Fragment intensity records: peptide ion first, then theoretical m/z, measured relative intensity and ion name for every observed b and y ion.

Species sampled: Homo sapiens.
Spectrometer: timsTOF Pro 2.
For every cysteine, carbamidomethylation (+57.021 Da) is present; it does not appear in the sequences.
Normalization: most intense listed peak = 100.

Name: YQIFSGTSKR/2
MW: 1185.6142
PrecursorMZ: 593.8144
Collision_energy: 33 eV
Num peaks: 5
292.129 17 b2
405.213 77 b3
635.347 83 y6
782.416 34 y7
895.500 100 y8

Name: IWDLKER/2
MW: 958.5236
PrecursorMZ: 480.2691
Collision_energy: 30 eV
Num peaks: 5
415.198 45 b3
432.257 9 y3
545.341 67 y4
660.367 100 y5
846.447 64 y6

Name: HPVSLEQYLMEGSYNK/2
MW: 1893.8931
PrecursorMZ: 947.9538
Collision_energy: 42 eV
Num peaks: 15
235.119 43 b2
261.156 49 y2
334.187 43 b3
421.219 60 b4
424.219 49 y3
511.251 100 y4
568.273 62 y5
697.315 72 y6
791.405 19 b7
954.468 64 b8
1327.635 23 b11
1361.604 43 y11
1474.688 19 y12
1561.720 43 y13
1660.789 49 y14

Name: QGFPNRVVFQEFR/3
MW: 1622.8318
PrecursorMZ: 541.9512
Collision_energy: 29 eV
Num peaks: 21
322.187 41 y2
333.156 13 b3
350.680 7 b6^2
363.682 11 y5^2
451.230 20 y3
523.283 4 b9^2
540.801 7 y8^2
544.251 10 b5
579.289 24 y4
597.823 33 y9^2
646.349 100 y10^2
700.353 7 b6
719.883 18 y11^2
725.367 4 b12^2
726.357 35 y5
748.394 16 y12^2
825.425 9 y6
898.489 2 b8
924.494 6 y7
1045.558 3 b9
1194.638 7 y9

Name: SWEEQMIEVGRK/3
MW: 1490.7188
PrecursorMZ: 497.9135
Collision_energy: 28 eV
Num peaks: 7
274.119 43 b2
459.304 94 y4
480.768 100 y8^2
588.346 61 y5
609.811 30 y10^2
701.430 36 y6
1089.572 59 y9